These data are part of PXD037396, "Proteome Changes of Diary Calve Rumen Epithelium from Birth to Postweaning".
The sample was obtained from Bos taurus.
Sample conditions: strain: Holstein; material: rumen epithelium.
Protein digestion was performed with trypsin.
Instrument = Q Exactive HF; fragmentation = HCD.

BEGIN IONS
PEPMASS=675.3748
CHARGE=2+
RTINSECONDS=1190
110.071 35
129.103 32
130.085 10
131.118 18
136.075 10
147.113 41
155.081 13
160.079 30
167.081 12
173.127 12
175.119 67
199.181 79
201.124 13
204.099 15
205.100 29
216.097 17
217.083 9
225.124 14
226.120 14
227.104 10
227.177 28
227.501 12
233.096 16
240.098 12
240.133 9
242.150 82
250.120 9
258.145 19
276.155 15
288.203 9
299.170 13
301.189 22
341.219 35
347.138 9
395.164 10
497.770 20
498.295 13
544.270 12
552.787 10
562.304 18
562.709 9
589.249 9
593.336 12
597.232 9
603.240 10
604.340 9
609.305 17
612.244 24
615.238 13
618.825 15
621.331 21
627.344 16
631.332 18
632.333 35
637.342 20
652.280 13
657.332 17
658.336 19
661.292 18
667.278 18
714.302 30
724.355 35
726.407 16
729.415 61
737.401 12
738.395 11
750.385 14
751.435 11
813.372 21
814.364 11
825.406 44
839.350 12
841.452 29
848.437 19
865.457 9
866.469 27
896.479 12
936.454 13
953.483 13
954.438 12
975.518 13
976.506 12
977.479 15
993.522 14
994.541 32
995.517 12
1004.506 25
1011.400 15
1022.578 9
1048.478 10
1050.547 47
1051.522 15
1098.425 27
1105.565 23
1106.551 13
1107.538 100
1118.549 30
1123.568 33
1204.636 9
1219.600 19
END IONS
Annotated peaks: 110.071 imm(H) | 129.103 y1-H2O | 130.085 y1-NH3 | 147.113 y1 | 199.181 a2 | 227.177 b2 | 258.145 y2-H2O | 276.155 y2 | 497.770 y10^2 | 618.825 y12^2 | 621.331 b6 | 729.415 y7 | 866.469 y8 | 975.518 b10 | 976.506 y10-H2O | 994.541 y10 | 1105.565 y11-H2O | 1106.551 y11-NH3 | 1123.568 y11
Proposed peptide: LIEGAHPGSLVEK, high, 99%
Mods: none | Chemical formula: C60H100N16O19 | Calculated monoisotopic mass: 1348.7351 Da | Precursor error: -0.0 ppm | Matched intensity: 26% | Bonds covered: 8 of 12 | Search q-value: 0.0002 | Species: Bos taurus | Precursor neutral mass: 1348.735 Da